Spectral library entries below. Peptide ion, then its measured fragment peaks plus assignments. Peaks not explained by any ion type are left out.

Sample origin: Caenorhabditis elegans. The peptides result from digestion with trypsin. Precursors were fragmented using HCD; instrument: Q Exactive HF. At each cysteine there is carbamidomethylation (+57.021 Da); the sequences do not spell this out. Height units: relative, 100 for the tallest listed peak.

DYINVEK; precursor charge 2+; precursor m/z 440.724
72.08 [6] = V immonium
84.08 [10] = K-NH3 immonium
86.10 [45] = L/I immonium
88.04 [7] = a1
129.10 [11] = y1-H2O
130.09 [4] = y1-NH3
136.08 [29] = Y immonium
147.11 [15] = y1
186.12 [3] = int NV-CO
214.12 [8] = int NV
228.13 [20] = int IN
229.12 [2] = int VE
251.10 [100] = a2
258.14 [13] = y2-H2O
261.09 [2] = b2-H2O
276.16 [17] = y2
279.10 [14] = b2
327.20 [4] = int INV
375.22 [7] = y3
472.24 [2] = y4-NH3
489.27 [16] = y4
602.35 [31] = y5
Conf.: very strong

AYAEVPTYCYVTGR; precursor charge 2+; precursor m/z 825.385
136.08 [14] = Y immonium
171.11 [2] = int PT-CO
173.09 [1] = int AE-CO
175.12 [2] = y1
199.11 [2] = int PT
201.09 [21] = int AE
201.12 [1] = int VT
207.11 [17] = a2
235.11 [27] = b2
300.16 [12] = int AEV
306.15 [23] = b3
333.19 [3] = y3
364.15 [7] = int YAE
407.19 [7] = a4
432.26 [1] = y4
435.19 [19] = b4
463.22 [2] = int YAEV
506.26 [4] = a5
534.26 [3] = b5
558.76 [8] = y9²⁺
755.35 [5] = y6
918.42 [4] = y7
1019.46 [4] = y8
1098.51 [3] = y9-H2O
1099.50 [3] = y9-NH3
1116.52 [100] = y9
1215.59 [9] = y10
1344.63 [4] = y11
1415.67 [4] = y12
Conf.: very strong

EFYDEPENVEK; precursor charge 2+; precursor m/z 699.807
102.06 [6] = a1
120.08 [19] = F immonium
129.10 [21] = y1-H2O
130.09 [3] = y1-NH3
136.08 [100] = Y immonium
147.11 [17] = y1
227.10 [3] = int EP
245.08 [12] = int DE
249.12 [59] = a2
251.10 [4] = int YD-CO
258.14 [5] = y2-H2O
259.11 [10] = b2-H2O
276.16 [5] = y2
277.12 [17] = b2
279.10 [28] = int YD
341.14 [5] = int PEN
375.23 [4] = y3
408.14 [5] = int YDE
422.17 [6] = b3-H2O
489.27 [5] = y4
569.26 [10] = int PENVE
715.36 [48] = y6
826.38 [11] = y7-H2O
844.40 [11] = y7
959.43 [18] = y8
1122.48 [14] = y9
Conf.: very strong